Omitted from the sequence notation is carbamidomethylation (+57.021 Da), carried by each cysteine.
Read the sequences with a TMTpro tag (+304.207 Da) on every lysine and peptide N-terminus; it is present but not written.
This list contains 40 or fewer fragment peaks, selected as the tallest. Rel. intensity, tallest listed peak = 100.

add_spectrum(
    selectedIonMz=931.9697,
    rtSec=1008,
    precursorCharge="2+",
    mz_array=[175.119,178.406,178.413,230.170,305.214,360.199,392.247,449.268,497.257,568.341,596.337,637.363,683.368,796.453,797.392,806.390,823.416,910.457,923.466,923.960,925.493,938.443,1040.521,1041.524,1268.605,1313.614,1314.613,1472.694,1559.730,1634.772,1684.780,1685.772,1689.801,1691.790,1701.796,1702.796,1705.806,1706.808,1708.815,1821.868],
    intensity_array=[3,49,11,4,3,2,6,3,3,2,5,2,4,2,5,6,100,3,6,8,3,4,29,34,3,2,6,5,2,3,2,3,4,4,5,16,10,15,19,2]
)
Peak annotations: y(1) at 175.12, y(3) at 360.20, y(4) at 497.26, y(7) at 823.42, y(8) at 938.44, b(1) at 392.25, b(2) at 449.27, b(3) at 596.34, b(4) at 683.37, b(5) at 796.45, b(6) at 925.49, b(7) at 1040.52, y(7)-NH3 at 806.39, a(3) at 568.34, intact tag at 305.21, b(7) M+1 at 1041.52
Proposed peptides:
1) SGFSLEDPQTHANR: secure
Modified residues: only the fixed ones
Monoisotopic mass: 1861.9243 Da
Explained intensity: 52%
Cleavages seen: 10 of 13
Neutral mass: 1861.925 Da
Termini: one end was not made by the enzyme
Order not fixed by the main ion series: P8-T10, A12-N13

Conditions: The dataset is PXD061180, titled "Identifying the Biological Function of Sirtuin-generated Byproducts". Organism(s): Homo sapiens. The sample: strain: HCT116; material: cell lysate; extract: soluble fraction after 48-58 °C heat gradient; multiplexed treatments: water control, O-acetyl-ADP-ribose, ADP-ribose, nicotinamide, NAD, AMP (1 mM each). Proteins were cut into peptides with trypsin. Instrument: Orbitrap Fusion Lumos (fragmentation by HCD).